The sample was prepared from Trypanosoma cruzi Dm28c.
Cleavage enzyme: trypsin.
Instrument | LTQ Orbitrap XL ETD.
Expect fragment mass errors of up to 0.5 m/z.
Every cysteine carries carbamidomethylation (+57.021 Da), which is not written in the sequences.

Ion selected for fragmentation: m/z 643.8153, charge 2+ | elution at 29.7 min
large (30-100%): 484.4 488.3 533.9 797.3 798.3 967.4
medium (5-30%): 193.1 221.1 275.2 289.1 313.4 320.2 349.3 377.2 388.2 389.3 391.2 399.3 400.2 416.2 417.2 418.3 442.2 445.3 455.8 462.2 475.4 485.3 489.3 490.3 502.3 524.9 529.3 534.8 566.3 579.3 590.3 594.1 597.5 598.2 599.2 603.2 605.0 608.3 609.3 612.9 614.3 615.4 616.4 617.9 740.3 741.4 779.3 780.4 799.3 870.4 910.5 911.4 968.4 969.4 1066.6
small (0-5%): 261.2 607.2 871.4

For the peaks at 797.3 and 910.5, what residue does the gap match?
For a gap of 113.2, the match is leucine or isoleucine (L/I), with residue mass 113.1.

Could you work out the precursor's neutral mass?
1285.616 Da, which is the difference m/z − 1.00728 multiplied by 2.

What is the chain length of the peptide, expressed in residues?
Residue count: 12.

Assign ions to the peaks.
417.2 = y3 +NQR, 488.3 = y4 +A, 740.3 = y6 +DH, 797.3 = y7 +G, 910.5 = y8 +L, 455.8 = y8 2+, 967.4 = y9 +G, 484.4 = y9 2+, 1066.6 = y10 +V, 533.9 = y10 2+, 615.4 = y11 2+ +Y, 221.1 = b2 +GY, 320.2 = b3 +V, 377.2 = b4 +G, 490.3 = b5 +L, 870.4 = b9, 607.2 = y5-H2O, 608.3 = y5-NH3, 779.3 = y7-H2O, 524.9 = y10-H2O 2+, 529.3 = b6-H2O, 193.1 = a2, 349.3 = a4, 462.2 = a5, 418.3 = y3 13C, 489.3 = y4 13C, 741.4 = y6 13C, 798.3 = y7 13C, 871.4 = b9 13C, 911.4 = y8 13C, 968.4 = y9 13C

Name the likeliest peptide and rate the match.
- GYVGLGDHANQR - almost certain